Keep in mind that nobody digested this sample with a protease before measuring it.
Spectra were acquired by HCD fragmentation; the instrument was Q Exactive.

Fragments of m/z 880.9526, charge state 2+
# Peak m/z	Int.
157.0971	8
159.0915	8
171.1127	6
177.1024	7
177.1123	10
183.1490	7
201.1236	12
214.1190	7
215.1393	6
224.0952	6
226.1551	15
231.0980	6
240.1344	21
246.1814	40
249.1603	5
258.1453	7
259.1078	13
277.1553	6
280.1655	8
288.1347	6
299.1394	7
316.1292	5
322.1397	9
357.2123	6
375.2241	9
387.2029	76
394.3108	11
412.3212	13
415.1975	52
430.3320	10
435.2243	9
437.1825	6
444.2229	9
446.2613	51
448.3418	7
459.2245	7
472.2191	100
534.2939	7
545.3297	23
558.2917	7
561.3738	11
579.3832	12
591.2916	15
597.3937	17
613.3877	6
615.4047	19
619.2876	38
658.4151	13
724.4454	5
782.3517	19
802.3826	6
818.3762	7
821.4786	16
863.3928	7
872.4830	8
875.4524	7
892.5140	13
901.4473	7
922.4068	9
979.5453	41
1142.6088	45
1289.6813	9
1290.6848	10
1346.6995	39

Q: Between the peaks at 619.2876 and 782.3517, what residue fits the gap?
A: A gap of 163.0641 fits tyrosine (Y), residue mass 163.0633.

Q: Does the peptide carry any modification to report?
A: Yes, record cyclisation to pyroglutamate on the N-terminus.

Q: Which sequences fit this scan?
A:
#1 (pyro)-QFGVGFYSAYLVAEKV	99%

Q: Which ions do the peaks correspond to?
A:
y2 246.1814
y3 375.2241
y4 446.2613
y5 545.3297
y6 658.4151
y7 821.4786
y8 892.5140
y9 979.5453
y10 1142.6088
y11 1289.6813
y12 1346.6995
b2 259.1078
b3 316.1292
b4 415.1975
b5 472.2191
b6 619.2876
b7 782.3517
y3-H2O 357.2123
b9-H2O 922.4068
a3 288.1347
a4 387.2029
a5 444.2229
a6 591.2916
internal GV 157.0971
internal VA 171.1127
internal GVG 214.1190
internal EK-H2O 240.1344
internal YL-CO 249.1603
internal EK 258.1453
internal YL 277.1553
internal YSA 322.1397
internal SAYL 435.2243
y11 isotope 1290.6848

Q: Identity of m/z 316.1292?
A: Ion: b3. m/z: 316.1292. Corresponds to the first 3 residues (QFG), charge 1+.

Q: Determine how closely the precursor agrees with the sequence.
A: The mass error is +4.8 ppm, as the calculated m/z is 880.9483.

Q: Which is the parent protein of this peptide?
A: Heat shock protein HSP 90-alpha (HSP90AA1, P07900), residues 133 to 148 (shared; other genes: 2).

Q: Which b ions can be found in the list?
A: b2, b3, b4, b5, b6 and b7.